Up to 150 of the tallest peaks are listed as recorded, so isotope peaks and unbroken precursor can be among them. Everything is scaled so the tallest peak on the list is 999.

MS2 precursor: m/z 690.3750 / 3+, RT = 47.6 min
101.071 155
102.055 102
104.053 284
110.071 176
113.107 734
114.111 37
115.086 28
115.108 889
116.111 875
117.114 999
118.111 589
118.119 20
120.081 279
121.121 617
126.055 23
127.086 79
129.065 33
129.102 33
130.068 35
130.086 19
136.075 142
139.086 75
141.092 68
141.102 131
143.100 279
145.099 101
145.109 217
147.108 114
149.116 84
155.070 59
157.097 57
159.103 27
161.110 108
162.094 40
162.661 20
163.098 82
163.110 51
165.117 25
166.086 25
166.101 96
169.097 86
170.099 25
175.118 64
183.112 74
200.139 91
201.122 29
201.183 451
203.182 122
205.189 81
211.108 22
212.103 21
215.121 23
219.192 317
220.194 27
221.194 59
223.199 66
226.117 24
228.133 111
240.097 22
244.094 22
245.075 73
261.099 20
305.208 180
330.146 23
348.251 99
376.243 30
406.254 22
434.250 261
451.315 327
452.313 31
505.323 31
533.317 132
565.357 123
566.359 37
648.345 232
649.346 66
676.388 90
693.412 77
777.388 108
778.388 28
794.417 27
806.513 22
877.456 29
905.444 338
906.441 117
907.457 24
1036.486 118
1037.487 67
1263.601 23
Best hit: [iTRAQ8plex]-EVDEQMLNIQNK[iTRAQ8plex] (confidence 0.99)
Molecular formula: C74[13C]14H149N23[15N]2O29S
Mass error: -2.5 ppm
Cleavages seen: 10 of 11
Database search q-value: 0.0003
Neutral mass: 2068.103 Da
Order taken from the database: L7-N8
Peak annotations:
451.32: y1
565.36: y2
693.41: y3
434.25: b1
533.32: b2
648.35: b3
777.39: b4
905.44: b5
1036.49: b6
1263.60: b8
676.39: y3-NH3
406.25: a1
505.32: a2
877.46: a5
101.07: imm(Q)
102.06: imm(E)
104.05: imm(M)
305.21: tag ion
113.11: reporter
114.11: reporter
115.11: reporter
116.11: reporter
117.11: reporter
118.11: reporter
118.12: reporter
121.12: reporter
566.36: y2 isotope
649.35: b3 isotope
778.39: b4 isotope
906.44: b5 isotope
1037.49: b6 isotope

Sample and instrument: The biological source of the sample is Drosophila melanogaster. The sample: material: male reproductive system (testis, accessory gland, ejaculatory duct, ejaculatory bulb); extract: TiO2 phosphopeptide enrichment; mixed conditions: Wolbachia wMel-infected and uninfected males, 3 replicates each. enzyme=trypsin. Instrument and fragmentation method: Q Exactive HF, HCD.